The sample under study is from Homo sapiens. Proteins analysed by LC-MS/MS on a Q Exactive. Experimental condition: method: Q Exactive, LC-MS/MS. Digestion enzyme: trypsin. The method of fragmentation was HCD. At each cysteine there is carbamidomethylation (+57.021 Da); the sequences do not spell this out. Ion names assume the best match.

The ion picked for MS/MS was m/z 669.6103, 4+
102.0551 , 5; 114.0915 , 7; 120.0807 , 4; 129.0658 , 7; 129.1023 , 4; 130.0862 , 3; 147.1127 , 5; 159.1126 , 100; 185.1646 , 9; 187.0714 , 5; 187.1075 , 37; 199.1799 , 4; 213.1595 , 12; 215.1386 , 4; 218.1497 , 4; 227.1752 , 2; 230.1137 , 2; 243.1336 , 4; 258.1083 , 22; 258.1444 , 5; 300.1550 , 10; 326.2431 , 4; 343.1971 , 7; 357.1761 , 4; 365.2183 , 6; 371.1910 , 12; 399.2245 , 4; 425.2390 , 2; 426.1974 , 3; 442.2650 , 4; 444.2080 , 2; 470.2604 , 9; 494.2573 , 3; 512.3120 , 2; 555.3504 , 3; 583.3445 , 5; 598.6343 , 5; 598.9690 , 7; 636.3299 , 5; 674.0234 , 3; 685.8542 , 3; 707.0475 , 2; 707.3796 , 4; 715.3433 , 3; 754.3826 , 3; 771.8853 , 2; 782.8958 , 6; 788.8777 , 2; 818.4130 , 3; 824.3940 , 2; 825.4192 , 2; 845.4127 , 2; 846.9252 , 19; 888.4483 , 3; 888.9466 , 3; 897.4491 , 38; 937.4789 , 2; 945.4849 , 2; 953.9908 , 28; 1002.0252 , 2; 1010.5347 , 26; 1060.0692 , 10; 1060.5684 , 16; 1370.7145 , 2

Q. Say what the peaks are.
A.
- 102.0551: imm E
- 120.0807: imm F
- 129.0658: AG internal
- 129.1023: y1-H2O
- 130.0862: y1-NH3
- 147.1127: y1
- 159.1126: a2
- 185.1646: IV-CO internal
- 187.0714: GE internal
- 187.1075: b2
- 199.1799: LI-CO internal
- 213.1595: IV internal
- 215.1386: IT internal
- 218.1497: y2
- 227.1752: LI internal
- 230.1137: QT internal
- 243.1336: EI internal
- 258.1083: AGE internal
- 258.1444: b3
- 300.1550: GEI internal
- 326.2431: IVL internal
- 343.1971: ITGA internal
- 357.1761: VAGE internal
- 365.2183: y3
- 371.1910: AGEI internal
- 399.2245: GEIV internal
- 426.1974: b5-H2O
- 444.2080: b5
- 494.2573: y4
- 598.6343: y17³⁺
- 598.9690: y17³⁺ iso1
- 636.3299: y18³⁺
- 674.0234: y19³⁺
- 685.8542: y12²⁺
- 707.0475: y20³⁺
- 707.3796: y20³⁺ iso1
- 754.3826: y13²⁺
- 782.8958: y14²⁺
- 818.4130: y15²⁺
- 846.9252: y16²⁺
- 888.4483: y17-H2O²⁺
- 888.9466: y17-H2O²⁺ iso1
- 897.4491: y17²⁺
- 945.4849: y18-NH3²⁺
- 953.9908: y18²⁺
- 1002.0252: y19-NH3²⁺
- 1010.5347: y19²⁺
- 1060.0692: y20²⁺
- 1060.5684: y20²⁺ iso1
- 1370.7145: y12

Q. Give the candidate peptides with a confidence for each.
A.
1. SVAGEIVLITGAGHGIGRQTTYEFAK	0.99

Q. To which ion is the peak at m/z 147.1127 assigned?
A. Identity of m/z 147.1127: y1 - the last residue (K), charge 1+.

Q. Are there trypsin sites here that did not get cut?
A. The peptide has 1, after R18.

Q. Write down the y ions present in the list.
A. y1, y2, y3, y4, y12, y13, y14, y15, y16, y17, y18, y19 and y20.